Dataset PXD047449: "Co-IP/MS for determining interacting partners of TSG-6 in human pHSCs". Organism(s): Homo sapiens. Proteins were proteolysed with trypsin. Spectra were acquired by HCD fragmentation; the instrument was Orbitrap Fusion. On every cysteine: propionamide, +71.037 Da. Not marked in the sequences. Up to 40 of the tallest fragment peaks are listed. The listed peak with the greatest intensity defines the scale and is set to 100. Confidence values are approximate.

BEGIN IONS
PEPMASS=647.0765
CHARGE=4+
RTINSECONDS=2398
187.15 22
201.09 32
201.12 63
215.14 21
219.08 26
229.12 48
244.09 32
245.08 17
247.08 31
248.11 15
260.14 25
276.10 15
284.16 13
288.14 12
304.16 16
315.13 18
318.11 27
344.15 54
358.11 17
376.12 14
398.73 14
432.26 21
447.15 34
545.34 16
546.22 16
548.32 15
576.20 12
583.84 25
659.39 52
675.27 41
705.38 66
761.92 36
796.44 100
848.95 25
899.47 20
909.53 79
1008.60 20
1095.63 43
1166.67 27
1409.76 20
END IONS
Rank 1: VEDMAELTCLNEASVLHNLKER
Estimated confidence: high, 99%
Modified residues: only the fixed ones; Organism: Homo sapiens; Measured neutral mass: 2584.277 Da; Order taken from the database: V1-E2, M4-A5, N11-E12, E21-R22
Ions assigned:
- 304.16: y2
- 432.26: y3
- 545.34: y4
- 659.39: y5
- 796.44: y6
- 398.73: y6²⁺
- 909.53: y7
- 1008.60: y8
- 1095.63: y9
- 548.32: y9²⁺
- 1166.67: y10
- 583.84: y10²⁺
- 1409.76: y12
- 705.38: y12²⁺
- 761.92: y13²⁺
- 848.95: y14²⁺
- 899.47: y15²⁺
- 229.12: b2
- 344.15: b3
- 546.22: b5
- 675.27: b6
- 201.12: a2
- 187.15: int. LT-CO
- 201.09: int. AE
- 215.14: int. LT
- 219.08: int. DM-CO
- 244.09: int. NE
- 245.08: int. ED
- 247.08: int. DM
- 248.11: int. TC-CO
- 260.14: int. CL-CO
- 276.10: int. TC
- 288.14: int. CL
- 315.13: int. NEA
- 318.11: int. DMA
- 358.11: int. EDM-H2O
- 376.12: int. EDM
- 447.15: int. EDMA